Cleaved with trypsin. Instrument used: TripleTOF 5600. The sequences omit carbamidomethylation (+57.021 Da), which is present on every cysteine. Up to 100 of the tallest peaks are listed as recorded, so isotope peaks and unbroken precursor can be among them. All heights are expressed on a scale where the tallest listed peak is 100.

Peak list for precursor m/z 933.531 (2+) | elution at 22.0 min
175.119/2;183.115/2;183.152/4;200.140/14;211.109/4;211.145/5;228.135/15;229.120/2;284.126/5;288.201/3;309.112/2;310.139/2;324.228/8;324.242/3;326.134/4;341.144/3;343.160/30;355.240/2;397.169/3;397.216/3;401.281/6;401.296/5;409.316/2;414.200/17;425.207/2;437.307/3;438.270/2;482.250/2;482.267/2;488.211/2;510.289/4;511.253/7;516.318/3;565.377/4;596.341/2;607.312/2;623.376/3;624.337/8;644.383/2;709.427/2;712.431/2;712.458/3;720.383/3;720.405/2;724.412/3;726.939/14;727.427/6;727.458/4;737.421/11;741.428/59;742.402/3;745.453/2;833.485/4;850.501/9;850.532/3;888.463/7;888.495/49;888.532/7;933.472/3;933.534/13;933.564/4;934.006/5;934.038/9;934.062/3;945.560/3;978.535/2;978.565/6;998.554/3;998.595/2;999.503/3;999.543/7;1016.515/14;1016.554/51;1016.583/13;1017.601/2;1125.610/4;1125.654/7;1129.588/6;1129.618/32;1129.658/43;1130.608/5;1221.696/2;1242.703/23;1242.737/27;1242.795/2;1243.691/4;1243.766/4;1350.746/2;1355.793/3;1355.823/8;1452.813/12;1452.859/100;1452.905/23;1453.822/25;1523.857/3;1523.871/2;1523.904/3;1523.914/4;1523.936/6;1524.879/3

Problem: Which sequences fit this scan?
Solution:
  NIDAPILLQFPQDILR (prob. 99%)

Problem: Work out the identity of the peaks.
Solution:
mz,ion
1452.859,y12
741.428,y6
1016.554,y8
888.495,y7
343.160,b3
1242.737,y10
414.200,b4
228.135,b2
200.140,a2
726.939,y12^2+
933.534,parent^2+
737.421,b7
934.038,parent^2+ 13C
850.501,b8
324.228,internal-PIL
624.337,b6
999.543,y8-17
511.253,b5
978.565,b9
211.145,internal-PI
284.126,internal-DAP
183.152,internal-PI-28
326.134,b3-17
833.485,b8-17
211.109,b2-17
288.201,y2
341.144,internal-PQD
1523.904,y13
1355.793,y11
516.318,y4
397.169,b4-17
724.412,y6-17
998.554,y8-18
175.119,y1
607.312,b6-17
720.405,b7-17
1350.746,b12
709.427,a7
596.341,a6
229.120,internal-ID
644.383,y5

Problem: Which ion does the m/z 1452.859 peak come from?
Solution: m/z 1452.859 corresponds to y12, i.e. the last 12 residues (PILLQFPQDILR), charge 1+.